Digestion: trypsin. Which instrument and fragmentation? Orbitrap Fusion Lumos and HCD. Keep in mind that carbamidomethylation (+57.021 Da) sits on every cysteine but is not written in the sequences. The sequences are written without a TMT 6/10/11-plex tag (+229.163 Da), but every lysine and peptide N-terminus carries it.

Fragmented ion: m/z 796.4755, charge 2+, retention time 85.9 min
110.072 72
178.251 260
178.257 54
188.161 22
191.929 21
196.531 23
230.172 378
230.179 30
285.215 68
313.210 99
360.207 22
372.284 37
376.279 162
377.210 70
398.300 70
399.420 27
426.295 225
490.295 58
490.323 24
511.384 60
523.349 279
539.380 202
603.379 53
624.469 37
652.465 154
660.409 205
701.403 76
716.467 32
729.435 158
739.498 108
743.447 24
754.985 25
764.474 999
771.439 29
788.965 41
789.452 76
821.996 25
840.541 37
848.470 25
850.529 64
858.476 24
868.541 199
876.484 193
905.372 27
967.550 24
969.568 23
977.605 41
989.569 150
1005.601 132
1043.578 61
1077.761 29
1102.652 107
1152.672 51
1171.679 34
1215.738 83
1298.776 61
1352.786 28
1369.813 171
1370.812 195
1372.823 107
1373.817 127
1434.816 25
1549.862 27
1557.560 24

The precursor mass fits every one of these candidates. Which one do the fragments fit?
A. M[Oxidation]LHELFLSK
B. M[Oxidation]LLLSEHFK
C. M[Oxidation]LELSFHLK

Result: B, M[Oxidation]LLLSEHFK. Matched ions (b and y): 5 for A, 12 for B and 5 for C.

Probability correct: 0.99
Fragment annotation: {"376.279": "y1", "523.349": "y2", "660.409": "y3", "789.452": "y4", "876.484": "y5", "989.569": "y6", "1102.652": "y7", "1215.738": "y8", "377.210": "b1", "490.295": "b2", "603.379": "b3", "716.467": "b4", "771.439": "y4-H2O", "858.476": "y5-H2O", "426.295": "b2-CH4SO", "539.380": "b3-CH4SO", "652.465": "b4-CH4SO", "739.498": "b5-CH4SO", "868.541": "b6-CH4SO", "1005.601": "b7-CH4SO", "1152.672": "b8-CH4SO", "764.474": "parent-CH4SO(2+)", "110.072": "imm. H", "230.172": "cleaved tag"}